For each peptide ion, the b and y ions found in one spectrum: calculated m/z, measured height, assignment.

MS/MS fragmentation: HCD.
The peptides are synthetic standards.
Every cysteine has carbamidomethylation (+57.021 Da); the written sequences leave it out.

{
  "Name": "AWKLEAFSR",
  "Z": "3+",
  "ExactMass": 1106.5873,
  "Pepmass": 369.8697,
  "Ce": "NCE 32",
  "mass_to_charge": [722.3832, 609.2991, 480.2565, 262.1510, 409.2194, 175.1190, 425.7427, 850.4781, 258.1237, 499.3027, 205.1133, 628.3453, 386.2187, 518.7823, 699.3824],
  "intensity": [100, 55, 49, 37, 35, 22, 17, 14, 8, 5, 3, 2, 1, 1, 1],
  "ann": ["y6", "y5", "y4", "y2", "y3", "y1", "y7^2", "y7", "b2", "b4", "y3^2", "b5", "b3", "y8^2", "b6"]
}

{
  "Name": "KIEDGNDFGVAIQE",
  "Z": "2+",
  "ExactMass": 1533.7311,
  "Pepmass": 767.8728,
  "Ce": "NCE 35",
  "mass_to_charge": [276.1190, 976.4371, 1146.5426, 1075.5055, 772.3472, 148.0604, 486.2558, 389.2031, 488.7222, 919.4156, 1259.6266, 371.2289, 538.2563, 657.3203, 242.1863, 543.2773, 386.6772],
  "intensity": [100, 83, 67, 45, 32, 30, 20, 18, 15, 15, 15, 12, 8, 8, 5, 5, 2],
  "ann": ["y2", "b9", "b11", "b10", "b7", "y1", "b4", "y3", "b9^2", "b8", "b12", "b3", "b10^2", "b6", "b2", "b5", "b7^2"]
}

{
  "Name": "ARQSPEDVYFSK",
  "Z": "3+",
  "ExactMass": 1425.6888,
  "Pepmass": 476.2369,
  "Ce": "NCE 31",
  "mass_to_charge": [443.2361, 544.2766, 784.3584, 234.1448, 381.2133, 758.3719, 270.6481, 643.3450, 669.3315, 356.2041, 147.1128, 228.1455, 392.6828, 887.4146, 222.1217, 335.1694, 492.7373, 883.4268, 272.6419, 984.4673],
  "intensity": [100, 57, 49, 39, 37, 36, 18, 18, 17, 13, 10, 10, 9, 9, 8, 8, 6, 6, 3, 2],
  "ann": ["b4", "y4", "b7", "y2", "y3", "y6", "b5^2", "y5", "b6", "b3", "y1", "b2", "b7^2", "y7", "b4^2", "b6^2", "y8^2", "b8", "y4^2", "y8"]
}

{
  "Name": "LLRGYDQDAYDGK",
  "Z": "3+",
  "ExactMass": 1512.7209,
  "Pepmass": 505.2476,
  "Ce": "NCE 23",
  "mass_to_charge": [668.2886, 481.2405, 553.2617, 482.2245, 359.6978, 718.3882, 204.1343, 644.2836, 423.7271, 700.8257, 603.3613, 319.1612, 516.7591, 398.6772, 846.4468, 796.3472, 961.4738, 227.1754, 655.8042, 334.6479, 383.2765, 277.1345, 456.1907, 1032.5109, 147.1128, 911.3741, 241.6159, 440.2980, 598.2908],
  "intensity": [100, 79, 77, 76, 44, 43, 35, 31, 30, 21, 19, 18, 15, 11, 10, 9, 9, 8, 8, 6, 6, 5, 4, 4, 2, 2, 1, 1, 1],
  "ann": ["y6", "b8^2", "y5", "y4", "b6^2", "b6", "y2", "y11^2", "b7^2", "y12^2", "b5", "y3", "b9^2", "y7^2", "b7", "y7", "b8", "b2", "b11^2", "y6^2", "b3", "y5^2", "y8^2", "b9", "y1", "y8", "y4^2", "b4", "b10^2"]
}